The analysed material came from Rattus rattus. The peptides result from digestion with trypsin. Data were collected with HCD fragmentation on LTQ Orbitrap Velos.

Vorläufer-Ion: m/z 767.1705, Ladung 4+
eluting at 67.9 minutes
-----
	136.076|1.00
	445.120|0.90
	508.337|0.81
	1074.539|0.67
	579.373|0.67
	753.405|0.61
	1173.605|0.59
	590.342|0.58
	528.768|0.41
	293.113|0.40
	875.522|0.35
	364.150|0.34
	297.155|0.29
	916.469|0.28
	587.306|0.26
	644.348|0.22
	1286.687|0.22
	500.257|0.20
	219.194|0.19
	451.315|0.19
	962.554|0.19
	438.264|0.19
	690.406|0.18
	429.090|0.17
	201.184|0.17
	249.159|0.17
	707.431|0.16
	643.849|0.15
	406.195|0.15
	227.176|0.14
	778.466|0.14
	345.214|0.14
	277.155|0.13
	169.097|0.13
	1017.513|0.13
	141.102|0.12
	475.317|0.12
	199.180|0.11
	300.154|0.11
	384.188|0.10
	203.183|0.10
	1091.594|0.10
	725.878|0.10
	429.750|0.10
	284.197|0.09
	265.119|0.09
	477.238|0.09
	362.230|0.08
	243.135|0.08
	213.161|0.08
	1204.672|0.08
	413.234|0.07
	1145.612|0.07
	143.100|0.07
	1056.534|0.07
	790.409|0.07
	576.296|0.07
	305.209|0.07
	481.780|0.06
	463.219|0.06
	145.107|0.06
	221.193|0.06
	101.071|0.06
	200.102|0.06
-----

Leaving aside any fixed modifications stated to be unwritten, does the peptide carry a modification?
Yes. Reportable: an iTRAQ 8-plex tag on the N-terminus and an iTRAQ 8-plex tag on K23.

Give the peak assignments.
101.071: Q immonium, 136.076: Y immonium, 141.102: int(PA-CO), 169.097: int(PA), 199.180: int(LL-CO), 200.102: int(AQ), 213.161: int(VI), 227.176: int(LL), 243.135: int(LE), 249.159: int(IY-CO), 265.119: int(YT), 277.155: int(IY), 284.197: int(AVL), 293.113: int(YE), 297.155: int(PAQ), 300.154: int(EAV), 305.209: whole tag, 362.230: b1, 364.150: int(YEA), 384.188: int(SPAQ), 406.195: int(IYE), 413.234: int(EAVL), 429.750: y6-NH3++, 438.264: y6++, 451.315: y1, 463.219: int(YEAV), 475.317: b2, 477.238: int(IYEA), 481.780: y7++, 508.337: y2, 579.373: y3, 590.342: b3, 690.406: y4-NH3, 707.431: y4, 753.405: b4, 778.466: y5, 875.522: y6, 916.469: b5, 962.554: y7, 1017.513: b6, 1056.534: b7-H2O, 1074.539: b7, 1091.594: y8, 1145.612: a8, 1173.605: b8, 1204.672: y9, 1286.687: b9

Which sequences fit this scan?
(itraq8)-GLDYYTGVIYEAVLLESPAQAGK(itraq8) (confidence 0.99)

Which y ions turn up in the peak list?
y1, y2, y3, y4, y5, y6, y7, y8 and y9.